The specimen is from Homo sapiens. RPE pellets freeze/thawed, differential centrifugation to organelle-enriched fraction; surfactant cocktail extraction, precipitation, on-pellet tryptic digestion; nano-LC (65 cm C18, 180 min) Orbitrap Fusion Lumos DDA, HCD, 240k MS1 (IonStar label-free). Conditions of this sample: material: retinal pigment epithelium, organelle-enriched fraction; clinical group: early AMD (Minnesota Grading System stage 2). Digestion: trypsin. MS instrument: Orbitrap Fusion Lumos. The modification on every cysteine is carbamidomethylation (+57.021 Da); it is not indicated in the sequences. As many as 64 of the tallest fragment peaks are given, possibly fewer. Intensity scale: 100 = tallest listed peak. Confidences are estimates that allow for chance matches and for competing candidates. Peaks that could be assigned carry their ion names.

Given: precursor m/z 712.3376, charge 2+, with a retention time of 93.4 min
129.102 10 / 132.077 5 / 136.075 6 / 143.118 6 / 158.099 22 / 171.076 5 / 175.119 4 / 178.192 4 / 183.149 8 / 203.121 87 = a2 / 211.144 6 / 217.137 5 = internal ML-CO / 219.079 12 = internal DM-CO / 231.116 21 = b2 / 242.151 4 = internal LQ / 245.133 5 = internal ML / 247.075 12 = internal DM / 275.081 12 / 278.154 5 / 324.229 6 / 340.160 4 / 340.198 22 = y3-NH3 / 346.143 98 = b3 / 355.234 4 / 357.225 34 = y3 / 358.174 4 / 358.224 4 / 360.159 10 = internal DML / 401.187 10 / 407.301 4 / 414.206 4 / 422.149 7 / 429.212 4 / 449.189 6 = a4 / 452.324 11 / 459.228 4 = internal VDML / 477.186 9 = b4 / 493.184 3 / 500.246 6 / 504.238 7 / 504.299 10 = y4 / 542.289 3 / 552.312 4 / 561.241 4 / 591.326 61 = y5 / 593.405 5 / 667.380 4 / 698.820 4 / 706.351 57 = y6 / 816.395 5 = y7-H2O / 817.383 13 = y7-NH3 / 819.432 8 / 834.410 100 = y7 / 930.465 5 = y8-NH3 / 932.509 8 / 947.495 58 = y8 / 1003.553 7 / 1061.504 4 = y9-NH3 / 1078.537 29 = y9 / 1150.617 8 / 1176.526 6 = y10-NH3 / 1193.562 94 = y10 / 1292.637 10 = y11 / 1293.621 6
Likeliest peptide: MVDMLQDSFPAR(+14.02)
Probability: 55%